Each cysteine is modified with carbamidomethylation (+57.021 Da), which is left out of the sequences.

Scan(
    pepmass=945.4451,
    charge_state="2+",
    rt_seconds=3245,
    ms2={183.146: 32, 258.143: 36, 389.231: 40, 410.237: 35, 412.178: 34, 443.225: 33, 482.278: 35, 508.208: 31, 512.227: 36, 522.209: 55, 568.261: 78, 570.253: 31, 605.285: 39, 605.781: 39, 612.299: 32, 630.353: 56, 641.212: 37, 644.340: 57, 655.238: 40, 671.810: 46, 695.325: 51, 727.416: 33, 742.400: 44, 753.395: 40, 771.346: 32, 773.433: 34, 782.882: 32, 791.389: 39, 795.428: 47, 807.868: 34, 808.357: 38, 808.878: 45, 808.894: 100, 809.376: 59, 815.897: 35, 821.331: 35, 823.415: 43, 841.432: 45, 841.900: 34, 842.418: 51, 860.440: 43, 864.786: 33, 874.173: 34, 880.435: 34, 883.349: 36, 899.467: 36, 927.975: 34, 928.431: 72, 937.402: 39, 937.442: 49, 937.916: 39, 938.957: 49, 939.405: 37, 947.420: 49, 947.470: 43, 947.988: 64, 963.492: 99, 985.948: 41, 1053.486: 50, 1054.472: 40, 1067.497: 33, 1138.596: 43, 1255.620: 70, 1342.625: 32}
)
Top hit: LCHEDVEALAAIYEEK, probability 0.90
Monoisotopic mass: 1888.8877 Da
Matched intensity: 18%
Bond coverage: 7 of 15
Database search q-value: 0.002
Neutral mass: 1888.876 Da
Order not fixed by the main ion series: L1-C2, H3-D5, V6-E7, A8-L9, Y13-E14, E15-K16
Identified fragments: 258.143 (y2-H2O) | 522.209 (b4-H2O) | 568.261 (y4) | 605.285 (b11++) | 655.238 (b5) | 807.868 (b14++) | 808.894 (y14++) | 823.415 (y7) | 883.349 (b7) | 1067.497 (b9)

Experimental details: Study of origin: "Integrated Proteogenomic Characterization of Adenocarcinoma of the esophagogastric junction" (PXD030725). Sample: Homo sapiens. Digest: trypsin. The peptides were measured on autoflex.